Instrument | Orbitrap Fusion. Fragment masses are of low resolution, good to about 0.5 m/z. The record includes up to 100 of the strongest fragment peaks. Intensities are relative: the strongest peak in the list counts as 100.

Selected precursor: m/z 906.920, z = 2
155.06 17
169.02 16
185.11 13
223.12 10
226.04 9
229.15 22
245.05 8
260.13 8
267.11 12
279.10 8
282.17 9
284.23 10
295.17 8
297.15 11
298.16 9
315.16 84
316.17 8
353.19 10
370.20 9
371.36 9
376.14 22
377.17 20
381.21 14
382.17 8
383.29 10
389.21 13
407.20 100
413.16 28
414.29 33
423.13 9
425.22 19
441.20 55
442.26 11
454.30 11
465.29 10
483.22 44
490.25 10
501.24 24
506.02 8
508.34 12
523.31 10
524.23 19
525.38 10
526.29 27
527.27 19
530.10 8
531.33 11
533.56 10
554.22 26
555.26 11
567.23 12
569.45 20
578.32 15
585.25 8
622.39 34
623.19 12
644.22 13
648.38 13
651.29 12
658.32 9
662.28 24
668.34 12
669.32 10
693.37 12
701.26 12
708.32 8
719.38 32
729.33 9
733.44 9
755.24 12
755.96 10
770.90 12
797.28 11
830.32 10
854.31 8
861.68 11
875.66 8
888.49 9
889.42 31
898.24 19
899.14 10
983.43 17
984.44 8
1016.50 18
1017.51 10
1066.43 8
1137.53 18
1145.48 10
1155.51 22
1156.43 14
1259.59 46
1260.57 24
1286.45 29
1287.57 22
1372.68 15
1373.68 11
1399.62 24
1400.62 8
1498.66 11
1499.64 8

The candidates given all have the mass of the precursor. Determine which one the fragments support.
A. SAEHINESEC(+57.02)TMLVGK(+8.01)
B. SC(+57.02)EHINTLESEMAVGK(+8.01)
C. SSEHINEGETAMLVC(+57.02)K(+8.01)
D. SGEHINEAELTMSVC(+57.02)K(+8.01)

The answer is C. The matched b and y ions number 4 for A, 5 for B, 25 for C and 10 for D.

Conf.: 99%
Fragment assignments:
155.06 y1
315.16 y2
414.29 y3
527.27 y4
658.32 y5
729.33 y6
1016.50 y9
1145.48 y10
1259.59 y11
1372.68 y12
441.20 b4
554.22 b5
668.34 b6
797.28 b7
854.31 b8
983.43 b9
1155.51 b11
1286.45 b12
1399.62 b13
1498.66 b14
297.15 y2-H2O
423.13 b4-H2O
651.29 b6-NH3
483.22 b9-H2O++
1066.43 b10-H2O
1137.53 b11-H2O
413.16 a4
526.29 a5
830.32 y7 or b15++
442.26 b4 M+1
555.26 b5 M+1
984.44 b9 M+1
1017.51 y9 M+1
1156.43 b11 M+1
1260.57 y11 M+1
1287.57 b12 M+1
1373.68 y12 M+1
1400.62 b13 M+1
1499.64 b14 M+1